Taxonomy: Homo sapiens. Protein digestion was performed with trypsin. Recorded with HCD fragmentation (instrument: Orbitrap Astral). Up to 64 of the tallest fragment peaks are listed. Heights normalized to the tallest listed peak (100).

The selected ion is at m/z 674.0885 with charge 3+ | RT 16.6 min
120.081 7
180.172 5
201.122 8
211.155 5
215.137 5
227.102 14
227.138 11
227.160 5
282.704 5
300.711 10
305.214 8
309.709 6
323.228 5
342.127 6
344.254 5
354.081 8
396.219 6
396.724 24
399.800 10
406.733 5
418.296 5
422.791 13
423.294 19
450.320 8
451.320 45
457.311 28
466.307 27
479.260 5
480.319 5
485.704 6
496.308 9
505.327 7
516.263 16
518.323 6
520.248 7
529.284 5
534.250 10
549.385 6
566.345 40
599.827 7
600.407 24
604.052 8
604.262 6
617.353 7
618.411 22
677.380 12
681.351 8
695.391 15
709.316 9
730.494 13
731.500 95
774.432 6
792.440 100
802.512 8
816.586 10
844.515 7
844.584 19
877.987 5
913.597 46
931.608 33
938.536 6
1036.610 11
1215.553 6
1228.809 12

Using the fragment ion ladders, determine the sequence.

The precursor has m/z 674.0885 and charge 3+, which gives a neutral mass of 2019.244 Da.

For the y series, read from the C-terminus and start from water plus a proton (19.018):
y1 451.320: +432.302 = K(+304.21)
y2 566.345: +115.025 = possibly D
y3 695.391: +129.046 = E
y4 792.440: +97.049 = P
Difference between MH+ and the last y ion: 1227.81 = a gap, left open

b ions, from the N-terminus, starting at a proton (1.007):
b1 418.296: +417.289 = L/I with the terminal +304.21
b3 618.411: +200.115 = tentatively L/I + S, or T + V, order unknown
b4 731.500: +113.089 = L/I
b5 844.584: +113.084 = L/I
b6 931.608: +87.024 = S
b? 1228.809: +297.201 = a gap, left open

These steps get as far as [TMTpro]-L[gap 200.115]LLS[gap 297.201]PE[gap 115.025]K[TMTpro], leaving the gaps open. Leu and Ile weigh the same, so both are written L.

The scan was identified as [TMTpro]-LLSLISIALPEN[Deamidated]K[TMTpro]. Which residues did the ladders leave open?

Gap 200.115 -> LS (200.116)
Gap 297.201 -> IAL (297.205)
Gap 115.025 -> N[Deamidated] (115.027)
The whole peptide comes to 2019.248 Da, against 2019.244 measured.

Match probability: 99%
Peak identities: [(792.440, "y4"), (731.500, "b4"), (913.597, "b6-H2O"), (451.320, "y1"), (566.345, "y2"), (931.608, "b6"), (396.724, "y4 2+"), (600.407, "b3-H2O"), (618.411, "b3"), (844.584, "b5"), (695.391, "y3"), (227.102, "internal-PE"), (1228.809, "b9"), (677.380, "y3-H2O"), (816.586, "a5"), (305.214, "whole tag"), (201.122, "internal-LS"), (342.127, "internal-PEN[Deamidated]"), (774.432, "y4-H2O"), (418.296, "b1")]